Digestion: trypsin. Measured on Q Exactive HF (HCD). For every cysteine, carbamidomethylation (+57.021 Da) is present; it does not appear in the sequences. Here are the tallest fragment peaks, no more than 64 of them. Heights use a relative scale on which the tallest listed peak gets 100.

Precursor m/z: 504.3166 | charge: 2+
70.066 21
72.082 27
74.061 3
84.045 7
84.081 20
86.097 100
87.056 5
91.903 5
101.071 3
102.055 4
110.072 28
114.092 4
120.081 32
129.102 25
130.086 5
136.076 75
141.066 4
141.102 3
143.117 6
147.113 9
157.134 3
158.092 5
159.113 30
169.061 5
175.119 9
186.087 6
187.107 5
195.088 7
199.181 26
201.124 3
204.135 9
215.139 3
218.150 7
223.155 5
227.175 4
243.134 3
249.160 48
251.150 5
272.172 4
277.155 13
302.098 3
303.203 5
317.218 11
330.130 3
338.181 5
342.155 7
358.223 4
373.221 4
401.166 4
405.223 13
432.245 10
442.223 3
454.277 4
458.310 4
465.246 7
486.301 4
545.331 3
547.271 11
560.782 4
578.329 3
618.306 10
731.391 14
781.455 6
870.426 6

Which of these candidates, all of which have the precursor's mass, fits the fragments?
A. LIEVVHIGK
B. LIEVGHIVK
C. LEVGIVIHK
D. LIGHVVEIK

Answer: A

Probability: 99%
What each peak is: 86.10 immonium L/I | 110.07 immonium H | 72.08 immonium V | 199.18 a2 | 129.10 y1-H2O | 84.08 immonium K-NH3 | 317.22 y3 | 204.14 y2 | 147.11 y1 | 84.05 immonium E-H2O | 465.25 int. EVVH | 781.46 y7 | 187.11 y2-NH3 | 130.09 y1-NH3 | 227.18 b2 | 454.28 y4 | 102.06 immonium E